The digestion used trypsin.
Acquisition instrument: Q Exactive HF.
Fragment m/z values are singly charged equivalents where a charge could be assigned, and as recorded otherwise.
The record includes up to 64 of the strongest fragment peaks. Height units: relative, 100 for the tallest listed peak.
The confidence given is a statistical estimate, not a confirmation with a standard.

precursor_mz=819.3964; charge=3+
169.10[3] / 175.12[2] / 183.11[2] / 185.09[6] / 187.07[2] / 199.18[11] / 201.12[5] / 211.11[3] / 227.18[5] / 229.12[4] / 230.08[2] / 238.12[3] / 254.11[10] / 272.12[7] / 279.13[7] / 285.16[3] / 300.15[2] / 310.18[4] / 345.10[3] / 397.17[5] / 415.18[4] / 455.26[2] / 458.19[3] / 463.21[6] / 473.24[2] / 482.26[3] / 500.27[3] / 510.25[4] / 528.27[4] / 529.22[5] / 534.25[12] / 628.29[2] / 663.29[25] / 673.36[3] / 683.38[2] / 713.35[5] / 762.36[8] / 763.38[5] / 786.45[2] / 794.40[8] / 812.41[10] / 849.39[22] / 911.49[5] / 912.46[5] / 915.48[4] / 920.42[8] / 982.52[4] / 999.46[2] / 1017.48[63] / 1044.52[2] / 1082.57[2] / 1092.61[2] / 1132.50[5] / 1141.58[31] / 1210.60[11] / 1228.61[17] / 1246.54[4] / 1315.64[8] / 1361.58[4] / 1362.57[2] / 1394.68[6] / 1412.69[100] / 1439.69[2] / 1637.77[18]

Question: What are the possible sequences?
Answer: EVEGIGQVVALDNDPASVEAC(+57.02)QR
Est. probability: 99%

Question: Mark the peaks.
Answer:
internal-PA 169.10
y1 175.12
internal-EG 187.07
a2 201.12
b2-H2O 211.11
b2 229.12
internal-DN 230.08
internal-GQV 285.16
internal-EGI 300.15
internal-DND 345.10
b4-H2O 397.17
b4 415.18
internal-LDND 458.19
y3 463.21
a5 500.27
b5-H2O 510.25
b5 528.27
y4 534.25
y5 663.29
b7 713.35
y6 762.36
b8-H2O 794.40
b8 812.41
y7 849.39
b9 911.49
y8 920.42
b10 982.52
y9-H2O 999.46
y9 1017.48
y10 1132.50
y11 1246.54
y12 1361.58
b14 1439.69